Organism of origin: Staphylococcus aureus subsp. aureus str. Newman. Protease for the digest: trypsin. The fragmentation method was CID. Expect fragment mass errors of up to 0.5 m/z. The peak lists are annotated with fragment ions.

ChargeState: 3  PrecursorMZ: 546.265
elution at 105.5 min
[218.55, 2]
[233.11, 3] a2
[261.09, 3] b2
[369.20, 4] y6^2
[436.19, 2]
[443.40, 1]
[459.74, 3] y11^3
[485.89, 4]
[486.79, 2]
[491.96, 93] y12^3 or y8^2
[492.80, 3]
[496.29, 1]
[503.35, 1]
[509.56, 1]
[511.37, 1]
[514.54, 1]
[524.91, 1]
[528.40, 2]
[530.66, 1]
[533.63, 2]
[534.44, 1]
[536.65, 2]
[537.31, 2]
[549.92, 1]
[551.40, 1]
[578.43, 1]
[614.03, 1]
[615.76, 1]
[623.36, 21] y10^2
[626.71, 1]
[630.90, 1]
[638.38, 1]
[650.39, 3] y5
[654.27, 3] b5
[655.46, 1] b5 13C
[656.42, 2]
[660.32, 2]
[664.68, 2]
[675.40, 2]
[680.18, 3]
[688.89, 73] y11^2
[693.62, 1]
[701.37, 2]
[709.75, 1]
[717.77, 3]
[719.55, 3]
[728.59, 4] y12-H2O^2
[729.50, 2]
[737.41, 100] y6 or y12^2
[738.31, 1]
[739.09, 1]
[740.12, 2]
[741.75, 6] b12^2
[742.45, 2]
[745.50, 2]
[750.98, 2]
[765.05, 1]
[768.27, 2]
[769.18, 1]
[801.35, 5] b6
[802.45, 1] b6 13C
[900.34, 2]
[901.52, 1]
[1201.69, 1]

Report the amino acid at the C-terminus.
Lysine (K).

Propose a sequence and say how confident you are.
1. YPMFDFVSVDR[Label:13C(6)15N(4)]DK[Label:13C(6)15N(2)] - 99%